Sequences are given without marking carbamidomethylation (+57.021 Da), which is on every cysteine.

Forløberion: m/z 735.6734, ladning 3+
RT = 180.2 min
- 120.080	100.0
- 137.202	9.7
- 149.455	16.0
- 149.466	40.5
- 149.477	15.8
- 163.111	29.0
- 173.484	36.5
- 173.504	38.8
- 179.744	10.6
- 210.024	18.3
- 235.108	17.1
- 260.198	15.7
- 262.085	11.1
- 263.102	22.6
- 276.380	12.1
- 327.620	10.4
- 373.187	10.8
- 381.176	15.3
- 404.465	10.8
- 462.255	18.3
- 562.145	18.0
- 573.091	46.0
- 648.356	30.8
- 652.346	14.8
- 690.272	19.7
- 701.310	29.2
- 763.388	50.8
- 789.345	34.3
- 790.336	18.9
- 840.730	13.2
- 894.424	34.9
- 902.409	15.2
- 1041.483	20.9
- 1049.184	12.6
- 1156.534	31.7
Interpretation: LQQCCVLFDFMDSVSDLK [very strong]
Error: +1.4 ppm; Matched intensity: 50%; Bonds covered: 10 of 17; Source protein: Serine/threonine-protein phosphatase 2A 56 kDa regulatory subunit alpha isoform (Ppp2r5a, Q6PD03); Position in protein: 75-92; Observed mass: 2203.998 Da; Order not fixed by the main ion series: L1-C5, S13-V14, S15-D16, L17-K18
Ions assigned:
- 260.198: y2+
- 462.255: y4+
- 648.356: y6+
- 763.388: y7+
- 894.424: y8+
- 1041.483: y9+
- 1156.534: y10+
- 690.272: b5+
- 789.345: b6+
- 902.409: b7+
- 373.187: y7-H2O++
- 235.108: internal FD-CO
- 263.102: internal FD
- 120.080: imm(F)

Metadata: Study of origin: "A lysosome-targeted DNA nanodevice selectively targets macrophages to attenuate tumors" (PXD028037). Sampled organism(s): Mus musculus. The peptides come from proteins digested with trypsin. These are HCD spectra acquired on Orbitrap Fusion Lumos.